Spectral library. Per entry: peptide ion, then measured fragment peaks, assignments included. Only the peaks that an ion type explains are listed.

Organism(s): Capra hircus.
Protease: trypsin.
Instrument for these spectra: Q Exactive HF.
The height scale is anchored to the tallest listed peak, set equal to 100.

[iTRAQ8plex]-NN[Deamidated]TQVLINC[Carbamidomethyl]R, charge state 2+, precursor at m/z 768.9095
{112.09, 11.77} = imm. R-NH3,{158.09, 7.21} = y1-NH3+,{175.12, 42.29} = y1+,{228.14, 6.55} = internal QV,{230.11, 9.92} = internal TQ
{275.08, 5.76} = internal NC[Carbamidomethyl],{318.12, 6.79} = y2-NH3+,{329.18, 12.90} = internal TQV,{335.15, 7.99} = y2+,{391.26, 3.92} = a1+
{419.25, 34.40} = b1+,{432.17, 23.32} = y3-NH3+,{442.27, 4.10} = internal TQVL,{449.19, 14.12} = y3+,{517.25, 4.17} = b2-NH3+
{534.28, 37.39} = b2+,{545.25, 5.41} = y4-NH3+,{562.27, 11.23} = y4+,{675.37, 14.50} = y5+,{763.38, 12.21} = b4+
{774.43, 9.95} = y6+,{834.47, 4.42} = a5+,{862.45, 11.98} = b5+,{902.49, 7.29} = y7+,{975.54, 5.50} = b6+
{986.51, 5.44} = y8-NH3+,{1003.53, 100.00} = y8+,{1101.55, 4.55} = y9-NH3+,{1118.57, 22.04} = y9+
Match probability: 99%

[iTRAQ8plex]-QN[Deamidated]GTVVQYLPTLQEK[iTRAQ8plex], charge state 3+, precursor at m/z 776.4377
{101.07, 26.10} = imm. Q,{102.06, 2.55} = imm. E,{136.08, 100.00} = imm. Y,{171.11, 14.26} = internal PT-CO,{181.10, 15.32} = internal PT-H2O
{199.11, 15.23} = internal PT,{228.13, 16.99} = internal VQ,{242.15, 4.57} = internal LQ,{294.18, 10.35} = internal LPT-H2O,{312.19, 3.97} = internal LPT
{433.27, 34.13} = b1+,{451.32, 30.98} = y1+,{510.30, 7.52} = y6++,{548.29, 39.09} = b2+,{562.35, 4.09} = y2-H2O+
{580.36, 20.95} = y2+,{605.32, 8.12} = b3+,{678.37, 3.59} = a4+,{688.35, 23.35} = b4-H2O+,{690.41, 3.78} = y3-H2O+
{691.39, 11.18} = y3-NH3+,{706.36, 39.21} = b4+,{708.42, 13.39} = y3+,{787.42, 9.58} = b5-H2O+,{788.41, 2.84} = b5-NH3+
{805.43, 87.06} = b5+,{821.50, 12.71} = y4+,{876.50, 4.67} = a6+,{886.50, 3.79} = b6-H2O+,{904.50, 49.85} = b6+
{922.55, 8.32} = y5+,{1001.58, 4.10} = y6-H2O+,{1004.57, 5.94} = a7+,{1019.60, 43.51} = y6+,{1032.56, 63.96} = b7+
{1167.63, 5.27} = a8+,{1195.62, 15.08} = b8+,{1308.69, 2.93} = b9+
Match probability: 99%

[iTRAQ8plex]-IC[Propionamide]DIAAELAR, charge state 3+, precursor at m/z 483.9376
{102.05, 12.02} = imm. E,{112.09, 5.64} = imm. R-NH3,{143.08, 20.35} = internal AA,{157.13, 6.93} = internal IA-CO,{158.09, 11.90} = y1-NH3+
{173.09, 5.61} = internal AE-CO,{175.12, 55.66} = y1+,{185.13, 8.71} = internal IA,{201.09, 18.26} = internal AE,{215.14, 4.63} = internal EL-CO
{229.13, 18.62} = y2-NH3+,{243.13, 3.23} = internal EL,{246.16, 15.98} = y2+,{272.12, 23.29} = internal AAE,{290.08, 31.20} = internal C[Propionamide]D
{300.15, 3.78} = internal DIA,{314.17, 11.19} = internal AEL,{342.21, 11.46} = y3-NH3+,{359.24, 35.35} = y3+,{385.21, 5.95} = internal IAAE
{390.30, 14.25} = a1+,{403.17, 3.28} = internal C[Propionamide]DI,{418.29, 91.65} = b1+,{470.27, 4.97} = y4-H2O+,{471.26, 3.17} = y4-NH3+
{488.28, 27.86} = y4+,{542.29, 2.74} = y5-NH3+,{559.32, 55.96} = y5+,{564.35, 2.92} = a2+,{592.34, 5.54} = b2+
{630.36, 85.55} = y6+,{707.37, 100.00} = b3+,{743.44, 15.01} = y7+,{820.45, 6.57} = b4+,{858.47, 12.30} = y8+
{1032.52, 2.37} = y9+
Match probability: 90%

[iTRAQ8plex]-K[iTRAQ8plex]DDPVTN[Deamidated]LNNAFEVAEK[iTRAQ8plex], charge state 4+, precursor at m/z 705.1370
{102.06, 14.76} = imm. E,{183.11, 8.20} = internal VT-H2O,{201.12, 12.29} = internal VT,{229.09, 7.79} = internal NN,{229.12, 5.47} = internal N[Deamidated]L
{249.12, 7.12} = internal FE-CO,{277.12, 14.38} = internal FE,{300.13, 3.66} = internal NNA,{305.21, 12.28} = whole tag,{369.26, 5.22} = b1++
{413.20, 7.98} = internal DPVT,{426.77, 19.52} = b2++,{451.32, 35.62} = y1+,{484.28, 100.00} = b3++,{532.82, 9.08} = b4++
{562.35, 8.14} = y2-H2O+,{580.36, 27.10} = y2+,{582.34, 39.72} = b5++,{623.86, 16.28} = b6-H2O++,{632.87, 14.94} = b6++
{651.39, 38.21} = y3+,{681.38, 6.17} = b7-H2O++,{690.38, 49.05} = b7++,{737.91, 5.76} = b8-H2O++,{746.93, 17.35} = b8++
{750.47, 15.34} = y4+,{803.95, 24.79} = b9++,{852.53, 8.31} = b2+,{860.96, 15.01} = b10++,{861.47, 18.51} = b10++ 13C
{879.50, 6.95} = y5+,{887.98, 4.81} = b11-NH3++,{896.48, 11.25} = b11++,{896.99, 14.50} = b11++ 13C,{967.56, 32.86} = b3+
{1026.58, 5.20} = y6+,{1163.68, 8.58} = b5+
Match probability: 98%